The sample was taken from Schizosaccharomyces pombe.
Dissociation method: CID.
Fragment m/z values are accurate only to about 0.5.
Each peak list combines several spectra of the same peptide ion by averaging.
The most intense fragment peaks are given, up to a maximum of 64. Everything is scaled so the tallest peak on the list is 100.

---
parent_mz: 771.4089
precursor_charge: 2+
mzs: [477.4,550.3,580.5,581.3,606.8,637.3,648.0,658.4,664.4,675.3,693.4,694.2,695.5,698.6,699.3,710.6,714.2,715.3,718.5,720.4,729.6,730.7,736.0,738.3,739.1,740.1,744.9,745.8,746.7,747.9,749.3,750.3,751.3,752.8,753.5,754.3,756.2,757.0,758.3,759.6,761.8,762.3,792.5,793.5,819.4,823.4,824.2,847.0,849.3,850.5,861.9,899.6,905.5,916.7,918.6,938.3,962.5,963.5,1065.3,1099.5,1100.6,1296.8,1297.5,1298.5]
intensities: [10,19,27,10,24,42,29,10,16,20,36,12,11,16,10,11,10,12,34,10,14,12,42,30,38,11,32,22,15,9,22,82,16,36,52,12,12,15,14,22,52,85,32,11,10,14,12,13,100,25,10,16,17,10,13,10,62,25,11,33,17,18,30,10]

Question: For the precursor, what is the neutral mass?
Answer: In daltons, 1540.803, from (m/z − 1.00728) × 2.

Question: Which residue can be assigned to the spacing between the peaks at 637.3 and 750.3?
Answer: A difference of 113.0 is observed; it matches leucine or isoleucine (L/I), residue mass 113.1.

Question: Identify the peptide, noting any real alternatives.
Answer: LTDLHLVIC[Carbamidomethyl]GSSAR
How sure: very high
Also possible: n/a

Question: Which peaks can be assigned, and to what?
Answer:
y(10)++ 550.3
y(11)++ 606.8
y(6) 637.3
y(12)++ 664.4
b(6) 693.4
y(7) 750.3
y(7) isotope 751.3
precursor-H2O++ 762.3
b(7) 792.5
b(7) isotope 793.5
y(8) 849.3
b(8) 905.5
y(9) 962.5
y(9) isotope 963.5
y(10) 1099.5
y(10) isotope 1100.6
b(12) 1296.8

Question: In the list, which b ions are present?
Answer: b6, b7, b8 and b12.